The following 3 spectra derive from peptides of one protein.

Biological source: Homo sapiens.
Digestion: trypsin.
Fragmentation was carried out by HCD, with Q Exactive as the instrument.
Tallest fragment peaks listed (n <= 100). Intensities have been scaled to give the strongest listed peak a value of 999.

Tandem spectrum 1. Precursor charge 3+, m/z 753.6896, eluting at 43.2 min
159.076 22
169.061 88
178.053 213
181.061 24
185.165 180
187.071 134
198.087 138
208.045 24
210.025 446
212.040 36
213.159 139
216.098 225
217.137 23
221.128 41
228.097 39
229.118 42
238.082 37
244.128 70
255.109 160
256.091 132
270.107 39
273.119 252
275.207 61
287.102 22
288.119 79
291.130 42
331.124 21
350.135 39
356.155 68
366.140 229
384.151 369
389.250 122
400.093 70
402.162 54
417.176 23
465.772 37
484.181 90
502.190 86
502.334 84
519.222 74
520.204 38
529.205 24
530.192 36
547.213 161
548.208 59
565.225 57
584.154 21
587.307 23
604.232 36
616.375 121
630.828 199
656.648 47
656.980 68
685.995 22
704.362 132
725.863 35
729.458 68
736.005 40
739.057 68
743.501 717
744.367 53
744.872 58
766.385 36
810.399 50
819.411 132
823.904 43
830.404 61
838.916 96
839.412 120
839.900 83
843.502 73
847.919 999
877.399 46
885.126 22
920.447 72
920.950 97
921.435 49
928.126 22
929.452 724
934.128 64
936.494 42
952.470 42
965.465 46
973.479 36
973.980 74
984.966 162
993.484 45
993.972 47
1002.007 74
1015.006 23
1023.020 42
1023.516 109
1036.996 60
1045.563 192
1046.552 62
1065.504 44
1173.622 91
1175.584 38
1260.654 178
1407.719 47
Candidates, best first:
* EGSQYGETFSQDSNLNLNKK, probability 99%
Peak labels: 275.21: y2; 389.25: y3; 502.33: y4; 616.38: y5; 729.46: y6; 843.50: y7; 465.77: y8++; 1045.56: y9; 1173.62: y10; 587.31: y10++; 1260.65: y11; 630.83: y11++; 1407.72: y12; 704.36: y12++; 819.41: y14++; 847.92: y15++; 929.45: y16++; 993.48: y17++; 1037.00: y18++; 1065.50: y19++; 187.07: b2; 402.16: b4; 565.23: b5; 810.40: y14-H2O++; 838.92: y15-H2O++; 839.41: y15-NH3++; 920.45: y16-H2O++; 984.97: y17-NH3++; 169.06: b2-H2O; 256.09: b3-H2O; 384.15: b4-H2O; 547.21: b5-H2O; 604.23: b6-H2O; 159.08: a2; 198.09: internal SQ-H2O; 216.10: internal SQ; 255.11: internal GSQ-H2O; 270.11: internal GET-H2O; 273.12: internal GSQ; 288.12: internal GET; 331.12: internal SQD; 350.14: internal YGE; 920.95: y16-H2O++ isotope

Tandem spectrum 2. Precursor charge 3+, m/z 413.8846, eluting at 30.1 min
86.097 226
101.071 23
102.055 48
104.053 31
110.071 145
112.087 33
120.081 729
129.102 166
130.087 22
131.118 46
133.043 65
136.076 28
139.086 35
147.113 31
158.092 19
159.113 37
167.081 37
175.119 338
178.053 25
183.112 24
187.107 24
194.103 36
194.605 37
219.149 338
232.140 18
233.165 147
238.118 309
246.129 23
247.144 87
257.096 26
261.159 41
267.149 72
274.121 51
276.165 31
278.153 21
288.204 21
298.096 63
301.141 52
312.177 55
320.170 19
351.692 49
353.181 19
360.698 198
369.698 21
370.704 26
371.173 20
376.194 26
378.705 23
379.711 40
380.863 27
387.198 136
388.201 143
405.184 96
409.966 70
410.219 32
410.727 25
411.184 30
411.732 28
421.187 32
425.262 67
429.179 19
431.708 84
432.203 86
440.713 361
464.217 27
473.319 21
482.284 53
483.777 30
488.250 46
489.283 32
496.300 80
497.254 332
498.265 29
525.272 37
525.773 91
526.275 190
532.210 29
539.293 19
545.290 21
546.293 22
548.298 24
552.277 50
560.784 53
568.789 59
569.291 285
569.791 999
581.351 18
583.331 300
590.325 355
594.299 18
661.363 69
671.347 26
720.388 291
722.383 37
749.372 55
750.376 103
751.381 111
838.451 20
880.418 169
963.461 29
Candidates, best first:
* VFIC[Carbamidomethyl]HSALHR, probability 99%
Peak labels: 175.12: y1; 312.18: y2; 425.26: y3; 496.30: y4; 583.33: y5; 720.39: y6; 360.70: y6++; 880.42: y7; 440.71: y7++; 497.25: y8++; 380.86: y9+++; 247.14: b2; 158.09: y1-NH3; 351.69: y6-H2O++; 431.71: y7-H2O++; 432.20: y7-NH3++; 488.25: y8-H2O++; 219.15: a2; 233.17: internal FI-CO; 246.13: internal IC[Carbamidomethyl]-CO; 261.16: internal FI; 274.12: internal IC[Carbamidomethyl]; 298.10: internal C[Carbamidomethyl]H; 421.19: internal FIC[Carbamidomethyl]; 86.10: imm(L/I); 110.07: imm(H); 112.09: imm(R-NH3); 120.08: imm(F); 133.04: imm(C(cam))

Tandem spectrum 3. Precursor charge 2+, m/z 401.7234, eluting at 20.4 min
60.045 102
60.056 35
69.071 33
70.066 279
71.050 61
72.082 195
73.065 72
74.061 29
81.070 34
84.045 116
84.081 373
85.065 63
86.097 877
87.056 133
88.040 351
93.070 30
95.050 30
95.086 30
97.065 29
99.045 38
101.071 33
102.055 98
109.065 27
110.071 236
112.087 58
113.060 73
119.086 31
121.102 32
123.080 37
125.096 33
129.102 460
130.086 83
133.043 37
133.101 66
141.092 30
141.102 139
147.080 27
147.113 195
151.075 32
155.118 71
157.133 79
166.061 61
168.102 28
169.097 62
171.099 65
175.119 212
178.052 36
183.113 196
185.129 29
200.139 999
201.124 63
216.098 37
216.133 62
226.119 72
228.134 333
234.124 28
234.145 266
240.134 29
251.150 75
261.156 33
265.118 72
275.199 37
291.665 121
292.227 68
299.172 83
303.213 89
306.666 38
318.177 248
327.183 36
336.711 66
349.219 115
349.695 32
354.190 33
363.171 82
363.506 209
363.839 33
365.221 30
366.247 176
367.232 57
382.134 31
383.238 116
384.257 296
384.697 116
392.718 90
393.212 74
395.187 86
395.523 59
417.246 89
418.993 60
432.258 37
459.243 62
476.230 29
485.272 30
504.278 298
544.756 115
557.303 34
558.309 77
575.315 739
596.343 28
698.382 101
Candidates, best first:
* NLASVGNK, probability 99%
Peak labels: 147.11: y1; 261.16: y2; 318.18: y3; 417.25: y4; 504.28: y5; 575.32: y6; 228.13: b2; 299.17: b3; 485.27: b5; 129.10: y1-H2O; 130.09: y1-NH3; 557.30: y6-H2O; 87.06: a1; 200.14: a2; 392.72: parent-H2O++; 393.21: parent-NH3++; 60.05: imm(S); 72.08: imm(V); 84.08: imm(K-NH3); 86.10: imm(L/I)

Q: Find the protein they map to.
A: Zinc finger protein 670 (ZNF670, Q9BS34).

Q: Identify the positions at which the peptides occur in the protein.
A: NLASVGNK (39-46), EGSQYGETFSQDSNLNLNKK (76-95), VFICHSALHR (111-120).

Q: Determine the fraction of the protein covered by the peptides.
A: They cover 38 of 389 residues (10%).